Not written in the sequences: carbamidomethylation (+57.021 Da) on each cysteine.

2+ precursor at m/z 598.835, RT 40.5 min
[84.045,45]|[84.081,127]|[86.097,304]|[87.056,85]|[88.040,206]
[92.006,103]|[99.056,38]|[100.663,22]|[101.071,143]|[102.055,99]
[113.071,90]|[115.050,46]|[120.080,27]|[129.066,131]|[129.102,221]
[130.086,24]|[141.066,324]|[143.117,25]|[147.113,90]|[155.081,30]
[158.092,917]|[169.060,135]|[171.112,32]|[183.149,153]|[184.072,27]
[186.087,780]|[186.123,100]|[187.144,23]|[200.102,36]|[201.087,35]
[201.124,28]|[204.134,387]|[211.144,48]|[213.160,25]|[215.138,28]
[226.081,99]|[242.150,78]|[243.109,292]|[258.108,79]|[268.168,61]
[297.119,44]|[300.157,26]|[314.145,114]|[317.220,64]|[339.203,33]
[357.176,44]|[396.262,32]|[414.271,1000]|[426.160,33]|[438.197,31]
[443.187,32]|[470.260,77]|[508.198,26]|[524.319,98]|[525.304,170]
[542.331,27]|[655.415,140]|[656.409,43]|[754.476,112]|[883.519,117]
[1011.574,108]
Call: NAKRHWSLGK, probability 90%
Modifications: none
Chemical formula: C53H85N19O13
Share of listed intensity explained: 41%
Bonds covered: 4 of 9
Residues whose order the peaks leave open: N1-A2, K3-S7
Peak assignments:
84.081: imm K-NH3
86.097: imm L/I
87.056: a1
129.102: y1-H2O
130.086: y1-NH3
147.113: y1
158.092: a2
169.060: b2-NH3
186.087: b2
186.123: y2-H2O
204.134: y2
317.220: y3

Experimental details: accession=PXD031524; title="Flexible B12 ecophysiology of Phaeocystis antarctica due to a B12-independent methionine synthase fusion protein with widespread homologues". The origin of the sample is Phaeocystis antarctica. For digestion, trypsin was used. The measurements were made on Q Exactive.